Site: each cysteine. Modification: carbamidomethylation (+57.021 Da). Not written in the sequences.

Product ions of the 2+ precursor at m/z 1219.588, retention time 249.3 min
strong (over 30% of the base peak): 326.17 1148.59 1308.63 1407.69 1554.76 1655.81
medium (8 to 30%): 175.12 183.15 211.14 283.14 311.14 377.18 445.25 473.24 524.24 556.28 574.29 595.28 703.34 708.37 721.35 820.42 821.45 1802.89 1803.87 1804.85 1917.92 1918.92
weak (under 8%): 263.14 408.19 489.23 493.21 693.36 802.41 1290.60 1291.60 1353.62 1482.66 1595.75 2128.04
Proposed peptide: FYPLDFTFVCPTEIIAFSN(deam)R, probability 99%
Elemental formula: C116H164N24O32S
Calculated monoisotopic mass: 2437.1664 Da
Cleavages seen: 15 of 19
Protein: Peroxiredoxin-2 (PRDX2, P32119)
Stretches of unproven order: F1-Y2, P11-E13, S18-N19
What each peak is: 1308.63 [y11]; 1148.59 [y10]; 326.17 [int(PLD)]; 1407.69 [y12]; 1554.76 [y13]; 1655.81 [y14]; 1918.92 [y16 M+1]; 473.24 [int(PLDF)]; 283.14 [a2]; 1802.89 [y15]; 175.12 [y1]; 1917.92 [y16]; 183.15 [int(PL-CO)]; 595.28 [y5]; 311.14 [b2]; 721.35 [int(PLDFTF)]; 211.14 [int(PL)]; 574.29 [int(PLDFT)]; 708.37 [y6]; 821.45 [y7]; 377.18 [y3]; 524.24 [y4]; 1291.60 [y11-NH3]; 2128.04 [y18]; 489.23 [int(YPLD)]; 408.19 [b3]

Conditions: Source organism: Homo sapiens. Sample details: strain: OVISE; material: cultured cells; genotype: ARID1A mutant with tet-inducible wild-type ARID1A; treatment: doxycycline (ARID1A induction); dose: 1 µg/ml; time: 96 h; medium: RPMI 1640 with 10% fetal calf serum. For these spectra the fragmentation method was HCD.